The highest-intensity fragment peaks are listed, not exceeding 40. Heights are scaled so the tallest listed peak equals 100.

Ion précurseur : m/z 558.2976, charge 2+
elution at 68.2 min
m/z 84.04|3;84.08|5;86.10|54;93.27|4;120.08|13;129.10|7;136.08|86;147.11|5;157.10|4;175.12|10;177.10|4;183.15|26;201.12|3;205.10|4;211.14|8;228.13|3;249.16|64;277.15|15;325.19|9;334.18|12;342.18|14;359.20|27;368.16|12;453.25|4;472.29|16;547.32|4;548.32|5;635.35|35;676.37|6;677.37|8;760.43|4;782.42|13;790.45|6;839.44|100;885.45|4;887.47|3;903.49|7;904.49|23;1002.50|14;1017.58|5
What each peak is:
175.12,y1 +R
359.20,y3 +PS
472.29,y4 +I
635.35,y5 +Y
782.42,y6 +F
839.44,y7 +G
1002.50,y8 +Y
277.15,b2 +LY
334.18,b3 +G
342.18,y3-NH3
228.13,y4-NH3 2+
249.16,a2
177.10,GF-CO internal
183.15,IP-CO internal
205.10,GF internal
211.14,IP internal
368.16,YGF internal
86.10,Imm-L/I
120.08,Imm-F
136.08,Imm-Y
Possible sequences: {"LYGFYIPSR": 0.99}
Modifications: none
Precursor mass error: -0.4 ppm
Explained intensity: 82%
Bonds covered: 7 of 8
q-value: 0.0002
Observed mass: 1114.581 Da
Order taken from the database: P7-S8

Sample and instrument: The sample originates from Segatella baroniae B14. Conditions of this sample: strain: B14; material: cells; medium: M2-B. Protease: trypsin. Instrument = Q Exactive HF; fragmentation = HCD.